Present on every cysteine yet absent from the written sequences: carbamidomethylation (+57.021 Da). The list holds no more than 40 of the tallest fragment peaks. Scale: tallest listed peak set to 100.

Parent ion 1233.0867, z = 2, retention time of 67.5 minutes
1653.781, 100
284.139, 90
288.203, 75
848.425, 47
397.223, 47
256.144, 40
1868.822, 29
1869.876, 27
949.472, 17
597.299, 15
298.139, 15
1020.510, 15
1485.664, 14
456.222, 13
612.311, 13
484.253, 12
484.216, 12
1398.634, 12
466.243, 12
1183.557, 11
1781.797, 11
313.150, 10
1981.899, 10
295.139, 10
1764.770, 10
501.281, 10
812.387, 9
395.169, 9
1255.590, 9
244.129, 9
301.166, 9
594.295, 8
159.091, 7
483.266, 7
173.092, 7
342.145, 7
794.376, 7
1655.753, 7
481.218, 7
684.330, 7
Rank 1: AEPWLSQPASGSAYATPGAYGDIR (90%)
Monoisotopic mass: 2464.1659 Da | Precursor error: -2.9 ppm | From protein: LEM domain-containing protein 2 (LEMD2, Q8NC56) | Protein positions: 85-108
Fragment annotation: 1653.78: y17 | 284.14: int PW | 288.20: y2 | 848.43: y8 | 397.22: int PWL | 256.14: int PW-CO | 949.47: y9 | 597.30: b5 | 298.14: b3 | 1020.51: y10 | 456.22: a4 | 612.31: int PWLSQ | 484.25: int PWLS | 484.22: b4 | 1183.56: y11 | 313.15: int SQP | 295.14: int SQP-H2O | 812.39: b7 | 159.09: imm. W | 173.09: a2 | 794.38: b7-H2O | 684.33: b6

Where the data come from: Species: Homo sapiens. Digestion protease: trypsin. Which fragmentation method? HCD.